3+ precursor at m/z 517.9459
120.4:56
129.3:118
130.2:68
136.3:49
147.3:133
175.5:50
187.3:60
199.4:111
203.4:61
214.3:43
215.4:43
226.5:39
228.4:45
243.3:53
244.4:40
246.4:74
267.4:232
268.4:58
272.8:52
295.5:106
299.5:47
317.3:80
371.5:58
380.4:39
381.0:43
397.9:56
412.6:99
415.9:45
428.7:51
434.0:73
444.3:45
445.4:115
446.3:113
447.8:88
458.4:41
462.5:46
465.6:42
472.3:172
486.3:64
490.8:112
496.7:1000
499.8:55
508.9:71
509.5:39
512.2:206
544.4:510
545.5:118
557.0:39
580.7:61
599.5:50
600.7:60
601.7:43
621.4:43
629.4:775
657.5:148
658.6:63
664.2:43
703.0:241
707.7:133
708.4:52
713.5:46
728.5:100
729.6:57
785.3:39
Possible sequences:
1) M(+15.99)FGIDKDAIVQAVK selected as M+1 (confidence 80%)
Neutral mass: 1550.816 Da (M+1 peak)
Ions assigned: 129.3 (y1-H2O), 147.3 (y1), 246.4 (y2), 317.3 (y3), 412.6 (b7²⁺), 445.4 (y4), 447.8 (b8²⁺), 544.4 (y5), 545.5 (y5 M+1), 657.5 (y6), 658.6 (y6 M+1), 728.5 (y7), 729.6 (y7 M+1)

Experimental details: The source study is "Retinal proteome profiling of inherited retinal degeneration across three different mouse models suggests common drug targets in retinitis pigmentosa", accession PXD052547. The sample derives from Mus musculus. Experimental condition: material: retina; genotype: RhoP23H/WT heterozygous; health: retinitis pigmentosa model (autosomal dominant). Peptides were generated by digestion with trypsin. Precursors were fragmented using HCD; instrument: Orbitrap Fusion Lumos. Fragments were measured at unit resolution, so match them within 0.5 m/z.